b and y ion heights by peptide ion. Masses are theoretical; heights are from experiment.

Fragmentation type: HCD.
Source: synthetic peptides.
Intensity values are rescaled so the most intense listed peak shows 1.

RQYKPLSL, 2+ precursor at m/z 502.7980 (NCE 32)
132.10 0.10 y1
219.13 0.33 y2
285.17 0.06 b2
288.67 0.03 b4^2
332.22 0.02 y3
337.19 0.41 b5^2
393.73 0.58 b6^2
429.27 0.17 y4
437.25 0.26 b7^2
448.23 0.23 b3
557.37 0.03 y5
576.33 1.00 b4
673.38 0.03 b5
786.46 0.26 b6
873.49 0.02 b7

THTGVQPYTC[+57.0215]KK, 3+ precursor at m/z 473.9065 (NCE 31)
147.11 0.12 y1
239.11 0.42 b2
248.63 0.03 b5^2
268.65 0.03 y4^2
275.21 0.07 y2
312.66 0.09 b6^2
340.16 0.08 b3
361.19 0.02 b7^2
397.18 0.23 b4
398.70 0.40 y6^2
435.24 0.14 y3
496.25 0.67 b5
512.27 0.02 y8^2
536.29 0.46 y4
540.78 0.03 y9^2
591.30 0.09 y10^2
624.31 0.30 b6
637.30 0.03 b11^2
699.35 0.25 y5
796.40 1.00 y6
924.46 0.01 y7

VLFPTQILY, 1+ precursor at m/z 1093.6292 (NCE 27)
213.16 0.14 b2
295.17 0.04 y2
360.23 0.12 b3
457.28 0.08 b4
536.31 0.19 y4
558.33 0.04 b5
637.36 0.02 y5
686.39 0.59 b6
734.41 1.00 y6
799.47 0.79 b7
881.48 0.46 y7
912.56 0.25 b8

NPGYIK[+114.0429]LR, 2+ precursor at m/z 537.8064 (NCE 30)
175.12 0.08 y1
212.10 0.14 b2
269.12 0.08 b3
288.20 0.09 y2
480.78 1.00 y7^2
530.34 0.21 y3
643.42 0.27 y4
806.49 0.24 y5
863.51 0.34 y6
960.56 0.07 y7

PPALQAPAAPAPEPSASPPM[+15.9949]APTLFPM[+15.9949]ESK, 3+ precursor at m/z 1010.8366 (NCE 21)
578.33 0.05 b6
607.28 0.23 y5
739.36 1.00 y13^2
746.42 0.04 b8
754.34 0.10 y6
782.87 0.13 y14^2
817.46 0.19 b9
910.43 0.22 y17^2
985.55 0.32 b11
1023.48 0.10 y19^2
1065.53 0.09 y9
1107.53 0.03 y21^2
1136.57 0.02 y10
1211.64 0.26 b13
1380.65 0.05 y12
1466.76 0.07 b16
1477.71 0.16 y13
1553.80 0.31 b17
1564.74 0.04 y14

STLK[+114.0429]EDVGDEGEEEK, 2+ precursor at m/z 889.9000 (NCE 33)
147.11 0.09 y1
189.09 0.19 b2
276.16 0.09 y2
405.20 0.18 y3
534.24 0.11 y4
544.31 0.10 b4
591.26 0.29 y5
720.30 0.38 y6
739.32 0.37 y12^2
788.38 0.08 b6
795.86 0.12 y13^2
835.33 0.18 y7
887.45 0.10 b7
892.35 1.00 y8
991.42 0.48 y9
1106.45 0.75 y10
1235.49 0.86 y11
1477.63 0.21 y12

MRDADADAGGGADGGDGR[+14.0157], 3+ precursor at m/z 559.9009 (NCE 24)
246.16 0.12 y2
295.63 0.08 y6^2
331.15 0.07 y7^2
359.66 0.09 y8^2
361.18 0.04 y3
388.17 0.19 y9^2
416.68 0.19 y10^2
418.20 0.12 y4
423.67 0.13 b8^2
452.18 0.19 b9^2
474.21 0.02 b4
475.23 0.50 y5
480.70 0.21 b10^2
509.21 0.41 b11^2
509.71 0.15 y12^2
544.72 0.08 b12^2
545.23 0.07 y13^2
589.24 0.08 b5
590.25 1.00 y6
602.24 0.08 b13^2
602.74 0.05 y14^2
660.28 0.08 b6
661.29 0.24 y7
718.31 0.22 y8
775.30 0.45 b7
832.35 0.23 y10
846.34 0.32 b8
903.36 0.26 b9
960.38 0.13 b10
1017.41 0.19 b11
1018.42 0.09 y12
1088.44 0.04 b12

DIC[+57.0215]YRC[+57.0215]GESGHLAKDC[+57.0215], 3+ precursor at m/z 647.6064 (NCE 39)
179.05 1.00 y1
229.12 0.13 b2
294.08 0.45 y2
372.18 0.18 y6^2
389.15 0.09 b3
400.69 0.01 y7^2
422.17 0.47 y3
444.21 0.04 y8^2
493.21 0.38 y4
537.24 0.02 y10^2
606.29 0.20 y5
668.26 0.07 b11^2
695.30 0.03 y12^2
708.31 0.06 b5
724.81 0.02 b12^2
743.35 0.04 y6
776.84 0.03 y13^2
800.37 0.02 y7
856.85 0.03 y14^2
887.40 0.04 y8
925.37 0.04 b7
1016.45 0.02 y9
1054.41 0.09 b8
1141.44 0.05 b9
1198.46 0.25 b10
1335.52 0.02 b11

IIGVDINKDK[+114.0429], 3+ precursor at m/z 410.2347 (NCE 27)
227.18 0.36 b2
261.16 0.11 y1
284.20 0.06 b3
366.21 0.03 y5^2
376.18 0.17 y2
423.72 0.07 y6^2
473.25 0.21 y7^2
498.29 0.08 b5
501.76 0.12 y8^2
504.28 0.25 y3
558.31 0.07 y9^2
618.32 0.82 y4
731.40 0.36 y5
846.43 1.00 y6
945.50 0.13 y7
1002.52 0.16 y8

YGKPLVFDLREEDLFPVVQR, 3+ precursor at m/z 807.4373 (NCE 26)
349.19 0.13 b3
559.32 0.02 b5
598.37 0.05 y5
658.39 0.03 b6
750.91 0.32 y12^2
781.90 0.05 b13^2
858.52 0.05 y7
881.96 0.08 y14^2
911.97 0.03 b15^2
920.49 0.08 b8
931.49 0.06 y15^2
988.04 0.03 y16^2
1036.56 1.00 y17^2

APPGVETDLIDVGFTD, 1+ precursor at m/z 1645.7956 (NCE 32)
169.10 0.38 b2
266.15 0.11 b3
323.17 0.21 b4
422.24 0.51 b5
551.28 0.35 b6
652.33 0.17 b7
767.36 0.45 b8
880.44 1.00 b9
993.53 0.51 b10
1108.55 0.62 b11
1207.62 0.28 b12
1574.76 0.14 y15

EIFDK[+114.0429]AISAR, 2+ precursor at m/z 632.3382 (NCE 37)
175.12 0.25 y1
243.13 0.19 b2
246.16 0.11 y2
333.19 0.63 y3
380.23 0.09 y6^2
437.74 0.03 y7^2
446.27 0.53 y4
505.23 0.11 b4
511.27 0.05 y8^2
517.31 1.00 y5
759.45 0.66 y6
874.47 0.73 y7
1021.54 0.93 y8
1134.63 0.01 y9

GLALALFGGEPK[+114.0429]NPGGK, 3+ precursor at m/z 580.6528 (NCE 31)
147.11 0.20 y1
171.11 0.80 b2
204.13 0.07 y2
242.15 0.77 b3
261.16 0.22 y3
355.23 0.08 b4
358.21 0.51 y4
406.22 0.61 y7^2
426.27 0.09 b5
470.75 0.03 y8^2
472.25 0.21 y5
499.26 0.07 y9^2
527.77 0.21 y10^2
601.30 0.61 y11^2
657.84 0.30 y12^2
691.88 0.03 b13^2
693.36 0.39 y13^2
714.39 0.04 y6
749.90 0.15 y14^2
785.42 0.31 y15^2
811.44 1.00 y7
940.48 0.08 y8
997.51 0.20 y9
1054.53 0.67 y10
1201.60 0.31 y11

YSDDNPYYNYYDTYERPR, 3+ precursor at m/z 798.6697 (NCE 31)
175.12 0.09 y1
251.10 0.13 b2
272.17 0.11 y2
366.13 0.04 b3
411.22 0.08 y6^2
428.27 0.07 y3
481.16 0.08 b4
631.79 0.05 y9^2
688.82 0.17 y10^2
770.35 0.30 y11^2
821.43 0.18 y6
851.88 0.23 y12^2
900.40 1.00 y13^2
936.45 0.04 y7
957.43 0.32 y14^2
1014.94 0.16 y15^2
1072.45 0.25 y16^2
1115.97 0.21 y17^2
1376.62 0.03 y10